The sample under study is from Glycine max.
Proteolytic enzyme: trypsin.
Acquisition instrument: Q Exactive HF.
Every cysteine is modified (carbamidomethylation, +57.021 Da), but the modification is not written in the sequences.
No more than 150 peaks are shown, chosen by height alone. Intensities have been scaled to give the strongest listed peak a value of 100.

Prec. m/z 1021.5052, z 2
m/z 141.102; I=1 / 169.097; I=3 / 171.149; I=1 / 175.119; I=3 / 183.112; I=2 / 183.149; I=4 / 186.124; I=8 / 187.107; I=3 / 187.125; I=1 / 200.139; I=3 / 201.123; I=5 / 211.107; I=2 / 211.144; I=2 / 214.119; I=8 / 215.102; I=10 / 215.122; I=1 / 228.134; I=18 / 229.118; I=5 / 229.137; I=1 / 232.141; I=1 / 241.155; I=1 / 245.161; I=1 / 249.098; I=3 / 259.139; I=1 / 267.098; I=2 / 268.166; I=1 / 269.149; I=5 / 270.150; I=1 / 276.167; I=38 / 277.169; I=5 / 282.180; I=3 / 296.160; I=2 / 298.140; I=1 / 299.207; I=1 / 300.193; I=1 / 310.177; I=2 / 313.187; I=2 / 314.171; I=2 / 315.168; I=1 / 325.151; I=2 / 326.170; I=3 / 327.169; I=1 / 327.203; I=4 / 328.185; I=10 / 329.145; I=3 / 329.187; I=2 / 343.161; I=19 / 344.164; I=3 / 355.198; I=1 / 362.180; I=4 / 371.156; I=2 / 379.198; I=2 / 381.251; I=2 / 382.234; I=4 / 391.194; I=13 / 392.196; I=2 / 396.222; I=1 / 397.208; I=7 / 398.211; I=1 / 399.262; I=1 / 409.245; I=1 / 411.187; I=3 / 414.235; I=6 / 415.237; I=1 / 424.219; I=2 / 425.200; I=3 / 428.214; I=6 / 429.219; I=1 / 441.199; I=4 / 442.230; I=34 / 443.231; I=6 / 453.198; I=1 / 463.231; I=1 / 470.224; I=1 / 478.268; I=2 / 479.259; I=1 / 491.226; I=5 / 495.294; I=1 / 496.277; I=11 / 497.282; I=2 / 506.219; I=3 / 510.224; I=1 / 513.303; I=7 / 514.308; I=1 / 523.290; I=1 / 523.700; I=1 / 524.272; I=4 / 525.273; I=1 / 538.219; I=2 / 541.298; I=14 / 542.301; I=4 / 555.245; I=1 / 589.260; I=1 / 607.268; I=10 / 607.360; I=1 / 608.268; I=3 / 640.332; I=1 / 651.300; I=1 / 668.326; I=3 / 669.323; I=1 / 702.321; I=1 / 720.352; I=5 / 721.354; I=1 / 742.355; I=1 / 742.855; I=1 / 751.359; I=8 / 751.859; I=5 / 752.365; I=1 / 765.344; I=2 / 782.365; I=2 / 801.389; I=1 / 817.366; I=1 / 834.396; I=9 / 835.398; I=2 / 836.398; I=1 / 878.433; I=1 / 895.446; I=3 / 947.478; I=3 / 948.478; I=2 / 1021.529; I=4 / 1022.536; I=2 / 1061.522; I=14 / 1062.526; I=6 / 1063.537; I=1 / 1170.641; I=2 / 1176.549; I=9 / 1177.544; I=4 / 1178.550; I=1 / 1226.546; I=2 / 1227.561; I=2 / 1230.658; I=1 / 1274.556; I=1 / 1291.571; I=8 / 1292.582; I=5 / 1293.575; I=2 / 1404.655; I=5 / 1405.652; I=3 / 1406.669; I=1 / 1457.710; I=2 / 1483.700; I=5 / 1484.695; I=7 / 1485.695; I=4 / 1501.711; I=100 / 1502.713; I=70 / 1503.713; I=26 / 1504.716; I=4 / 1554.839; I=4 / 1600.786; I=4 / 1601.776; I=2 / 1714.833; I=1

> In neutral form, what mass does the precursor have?
2040.996 Da; that is (m/z − 1.00728) times 2.

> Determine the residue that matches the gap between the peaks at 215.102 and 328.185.
Taking the difference yields 113.083, in agreement with leucine or isoleucine (L/I), residue mass 113.084.

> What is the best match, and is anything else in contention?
{"VDLNVPLDDNLNITDDTR": "99%"}

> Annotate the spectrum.
175.12,y1
183.15,int(PL-CO)
186.12,int(NV-CO)
187.11,a2
187.13,int(NV-CO) isotope
200.14,int(LN-CO)
201.12,int(DL-CO)
211.14,int(PL)
214.12,int(NV)
215.10,b2
215.12,int(NV) isotope
228.13,int(LN)
229.12,int(DL)
229.14,int(LN) isotope
259.14,y2-NH3
276.17,y2
277.17,y2 isotope
300.19,a3
310.18,b3-H2O
326.17,int(PLD)
327.20,int(LNV)
328.19,b3
329.19,b3 isotope
343.16,int(DLN)
344.16,int(DLN) isotope
391.19,y3
392.20,y3 isotope
414.24,a4
415.24,a4 isotope
424.22,b4-H2O
425.20,b4-NH3
441.20,int(PLDD)
442.23,b4
443.23,b4 isotope
506.22,y4
513.30,a5
514.31,a5 isotope
523.29,b5-H2O
524.27,b5-NH3
525.27,b5-NH3 isotope
541.30,b5
542.30,b5 isotope
555.25,int(PLDDN)
589.26,y5-H2O
607.27,y5
608.27,y5 isotope
668.33,int(PLDDNL)
669.32,int(PLDDNL) isotope
720.35,y6
721.35,y6 isotope
742.36,y13-H2O 2+
742.86,y13-H2O 2+ isotope
751.36,y13 2+
751.86,y13 2+ isotope
752.37,y13 2+ 2nd isotope
817.37,y7-NH3
834.40,y7
835.40,y7 isotope
836.40,y7 2nd isotope
947.48,y8
948.48,y8 isotope
1061.52,y9
1062.53,y9 isotope
1063.54,y9 2nd isotope
1176.55,y10
1177.54,y10 isotope
1178.55,y10 2nd isotope
1274.56,y11-NH3
1291.57,y11
1292.58,y11 isotope
1293.58,y11 2nd isotope
1404.66,y12
1405.65,y12 isotope
1483.70,y13-H2O
1484.70,y13-NH3
1485.70,y13-NH3 isotope
1501.71,y13
1502.71,y13 isotope
1503.71,y13 2nd isotope
1504.72,y13 3rd isotope
1600.79,y14
1714.83,y15